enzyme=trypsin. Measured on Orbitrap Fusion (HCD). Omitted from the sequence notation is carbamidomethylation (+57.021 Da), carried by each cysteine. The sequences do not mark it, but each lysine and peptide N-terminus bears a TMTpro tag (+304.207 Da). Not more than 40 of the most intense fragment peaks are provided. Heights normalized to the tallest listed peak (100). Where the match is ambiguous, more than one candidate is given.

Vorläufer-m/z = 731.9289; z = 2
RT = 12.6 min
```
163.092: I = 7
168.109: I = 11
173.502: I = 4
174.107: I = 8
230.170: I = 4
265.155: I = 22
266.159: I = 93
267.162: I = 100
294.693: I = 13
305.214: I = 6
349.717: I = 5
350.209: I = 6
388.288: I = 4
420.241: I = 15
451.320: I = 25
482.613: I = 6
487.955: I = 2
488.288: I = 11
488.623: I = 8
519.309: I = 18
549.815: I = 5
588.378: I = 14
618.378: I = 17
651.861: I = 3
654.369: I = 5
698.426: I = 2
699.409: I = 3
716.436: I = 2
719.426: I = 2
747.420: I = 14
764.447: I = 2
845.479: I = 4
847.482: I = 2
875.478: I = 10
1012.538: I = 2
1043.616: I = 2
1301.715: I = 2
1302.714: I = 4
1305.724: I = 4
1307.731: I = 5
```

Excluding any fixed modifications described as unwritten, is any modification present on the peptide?
No, none to report.

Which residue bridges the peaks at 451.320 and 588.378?
The match is histidine (H): gap 137.058, residue mass 137.059.

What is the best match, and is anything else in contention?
{"DVVEQHK": "almost certain"}

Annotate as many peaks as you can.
[(305.21, "whole tag"), (420.24, "b1"), (451.32, "y1"), (519.31, "b2"), (588.38, "y2"), (618.38, "b3"), (698.43, "y3-H2O"), (699.41, "y3-NH3"), (716.44, "y3"), (719.43, "a4"), (747.42, "b4"), (845.48, "y4"), (847.48, "a5"), (875.48, "b5"), (1012.54, "b6"), (1043.62, "y6")]

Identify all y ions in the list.
y1, y2, y3, y4 and y6.

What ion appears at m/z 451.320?
Ion y1 is the peak at m/z 451.320: the last residue (K), charge 1+.